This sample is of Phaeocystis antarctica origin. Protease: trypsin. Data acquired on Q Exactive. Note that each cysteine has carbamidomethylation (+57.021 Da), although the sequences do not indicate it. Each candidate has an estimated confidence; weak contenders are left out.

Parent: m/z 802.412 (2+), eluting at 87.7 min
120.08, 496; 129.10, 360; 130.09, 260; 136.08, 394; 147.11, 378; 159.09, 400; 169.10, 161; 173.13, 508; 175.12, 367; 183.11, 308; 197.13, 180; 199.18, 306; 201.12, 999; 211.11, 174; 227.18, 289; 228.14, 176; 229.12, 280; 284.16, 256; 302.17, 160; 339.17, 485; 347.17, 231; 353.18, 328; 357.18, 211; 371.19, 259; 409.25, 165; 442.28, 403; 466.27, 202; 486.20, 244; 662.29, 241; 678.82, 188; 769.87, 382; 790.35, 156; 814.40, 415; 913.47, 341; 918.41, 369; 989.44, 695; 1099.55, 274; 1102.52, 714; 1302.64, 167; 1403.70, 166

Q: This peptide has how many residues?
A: It contains 14 residues.

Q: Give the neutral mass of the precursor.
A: The value is 1602.809 Da, the product of (m/z − 1.00728) and 2.

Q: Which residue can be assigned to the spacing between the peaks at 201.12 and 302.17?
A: A gap of 101.05 fits threonine (T), residue mass 101.05.

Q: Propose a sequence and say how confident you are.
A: SLTSILAQQWEGRD
How sure: very strong, 99%

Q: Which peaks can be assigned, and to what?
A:
159.09: imm W
173.13: a2
183.11: b2-H2O
199.18: int. IL-CO
201.12: b2
227.18: int. IL
284.16: b3-H2O
302.17: b3
347.17: y3
371.19: b4-H2O
662.29: y5
790.35: y6
918.41: y7
989.44: y8
1102.52: y9
1302.64: y11
1403.70: y12

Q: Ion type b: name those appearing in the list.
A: b2 and b3.

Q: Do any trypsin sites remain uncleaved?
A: n = 1; after R13.

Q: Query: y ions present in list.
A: y3, y5, y6, y7, y8, y9, y11 and y12.